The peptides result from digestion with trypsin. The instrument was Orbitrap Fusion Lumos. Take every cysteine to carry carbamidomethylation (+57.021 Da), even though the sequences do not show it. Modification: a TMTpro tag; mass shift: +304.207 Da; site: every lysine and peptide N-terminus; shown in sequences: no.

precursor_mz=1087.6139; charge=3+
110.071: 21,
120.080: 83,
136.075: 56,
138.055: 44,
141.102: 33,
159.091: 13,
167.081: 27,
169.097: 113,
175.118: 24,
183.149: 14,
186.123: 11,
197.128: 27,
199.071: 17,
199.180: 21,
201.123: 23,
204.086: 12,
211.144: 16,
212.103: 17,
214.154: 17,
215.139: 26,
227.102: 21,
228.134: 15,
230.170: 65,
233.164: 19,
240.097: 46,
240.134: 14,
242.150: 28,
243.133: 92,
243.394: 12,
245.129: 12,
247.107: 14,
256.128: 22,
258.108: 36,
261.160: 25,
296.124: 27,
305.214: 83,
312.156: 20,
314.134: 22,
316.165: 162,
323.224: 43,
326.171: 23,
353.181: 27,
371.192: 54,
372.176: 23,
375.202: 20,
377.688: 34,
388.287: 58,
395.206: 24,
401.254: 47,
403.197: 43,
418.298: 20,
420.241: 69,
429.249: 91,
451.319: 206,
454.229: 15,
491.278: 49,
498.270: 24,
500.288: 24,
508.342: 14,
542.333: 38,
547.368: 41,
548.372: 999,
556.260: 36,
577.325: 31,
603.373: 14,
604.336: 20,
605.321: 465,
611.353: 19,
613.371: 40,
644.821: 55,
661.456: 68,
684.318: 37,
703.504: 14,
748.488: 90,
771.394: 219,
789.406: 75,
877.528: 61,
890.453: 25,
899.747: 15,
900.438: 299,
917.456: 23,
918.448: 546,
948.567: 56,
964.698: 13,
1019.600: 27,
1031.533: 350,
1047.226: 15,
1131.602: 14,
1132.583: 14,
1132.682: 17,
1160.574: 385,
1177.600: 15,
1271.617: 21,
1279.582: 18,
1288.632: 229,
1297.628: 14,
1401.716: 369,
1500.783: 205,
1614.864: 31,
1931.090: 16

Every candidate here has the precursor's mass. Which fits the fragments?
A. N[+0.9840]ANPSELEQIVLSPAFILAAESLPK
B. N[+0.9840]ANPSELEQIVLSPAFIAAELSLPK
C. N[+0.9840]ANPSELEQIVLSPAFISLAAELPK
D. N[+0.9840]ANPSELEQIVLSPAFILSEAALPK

A, sequence N[+0.9840]ANPSELEQIVLSPAFILAAESLPK.

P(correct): 0.99
Peak annotations: [(120.080, "Imm-F"), (141.102, "internal PA-CO"), (169.097, "internal PA"), (183.149, "internal LP-CO"), (201.123, "internal LS"), (211.144, "internal LP"), (212.103, "internal NP"), (214.154, "internal QI-CO"), (215.139, "internal EL-CO"), (233.164, "internal FI-CO"), (240.097, "internal EQ-H2O"), (242.150, "internal QI"), (243.133, "internal EL"), (256.128, "internal SPA"), (258.108, "internal EQ"), (261.160, "internal FI"), (296.124, "internal PSE-H2O"), (305.214, "tag ion"), (314.134, "internal PSE"), (316.165, "internal PAF"), (353.181, "internal LEQ-H2O"), (371.192, "internal LEQ"), (372.176, "internal ELE"), (403.197, "internal SPAF"), (420.241, "b1"), (429.249, "internal PAFI"), (451.319, "y1"), (491.278, "b2"), (542.333, "internal PAFIL"), (548.372, "y2"), (556.260, "internal PSELE"), (577.325, "a3"), (605.321, "b3"), (613.371, "internal PAFILA"), (661.456, "y3"), (684.318, "internal PSELEQ"), (748.488, "y4"), (771.394, "b5-H2O"), (789.406, "b5"), (877.528, "y5"), (890.453, "a6"), (900.438, "b6-H2O"), (918.448, "b6"), (948.567, "y6"), (1019.600, "y7"), (1031.533, "b7"), (1132.583, "a8"), (1132.682, "y8"), (1160.574, "b8"), (1271.617, "b9-NH3"), (1288.632, "b9"), (1401.716, "b10"), (1500.783, "b11")]